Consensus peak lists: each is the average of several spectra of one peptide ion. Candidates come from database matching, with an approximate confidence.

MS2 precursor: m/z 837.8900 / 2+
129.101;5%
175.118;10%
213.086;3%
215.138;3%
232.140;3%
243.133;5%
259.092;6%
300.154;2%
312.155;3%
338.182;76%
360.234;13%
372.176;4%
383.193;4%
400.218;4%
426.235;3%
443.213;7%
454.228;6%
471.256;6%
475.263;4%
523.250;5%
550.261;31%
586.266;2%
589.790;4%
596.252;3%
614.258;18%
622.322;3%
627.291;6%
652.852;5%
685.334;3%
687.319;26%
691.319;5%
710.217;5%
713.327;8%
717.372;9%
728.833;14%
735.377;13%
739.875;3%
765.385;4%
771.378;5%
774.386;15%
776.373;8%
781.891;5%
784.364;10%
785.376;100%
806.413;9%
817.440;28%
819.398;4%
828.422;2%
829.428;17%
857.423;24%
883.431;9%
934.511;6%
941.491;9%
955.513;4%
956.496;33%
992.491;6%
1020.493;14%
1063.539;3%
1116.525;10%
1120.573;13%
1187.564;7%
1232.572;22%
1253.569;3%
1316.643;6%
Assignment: IGEM[Carbamidomethyl]AC[Carbamidomethyl]VAVHPDYR 95%
Formula: C71H111N21O22S2; Species: Escherichia coli; Order not shown by the fragments: I1-E3, A8-V9, P11-D12
Identified fragments:
129.101;5% "?"
175.118;10% "y1"
213.086;3% "?"
215.138;3% "?"
232.140;3% "?"
243.133;5% "?"
259.092;6% "?"
300.154;2% "b3"
312.155;3% "?"
338.182;76% "y2"
360.234;13% "?"
372.176;4% "?"
383.193;4% "?"
400.218;4% "?"
426.235;3% "?"
443.213;7% "?"
454.228;6% "?"
471.256;6% "?"
475.263;4% "?"
523.250;5% "?"
550.261;31% "y4"
586.266;2% "?"
589.790;4% "?"
596.252;3% "?"
614.258;18% "?"
622.322;3% "?"
627.291;6% "?"
652.852;5% "?"
685.334;3% "?"
687.319;26% "y5"
691.319;5% "?"
710.217;5% "?"
713.327;8% "?"
717.372;9% "?"
728.833;14% "?"
735.377;13% "?"
739.875;3% "?"
765.385;4% "?"
771.378;5% "?"
774.386;15% "?"
776.373;8% "?"
781.891;5% "?"
784.364;10% "?"
785.376;100% "?"
806.413;9% "?"
817.440;28% "?"
819.398;4% "?"
828.422;2% "?"
829.428;17% "?"
857.423;24% "y7"
883.431;9% "?"
934.511;6% "?"
941.491;9% "?"
955.513;4% "?"
956.496;33% "y8"
992.491;6% "?"
1020.493;14% "?"
1063.539;3% "?"
1116.525;10% "y9"
1120.573;13% "?"
1187.564;7% "y10"
1232.572;22% "?"
1253.569;3% "?"
1316.643;6% "?"

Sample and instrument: The sample material stems from Escherichia coli. The technique used to fragment the peptides was HCD.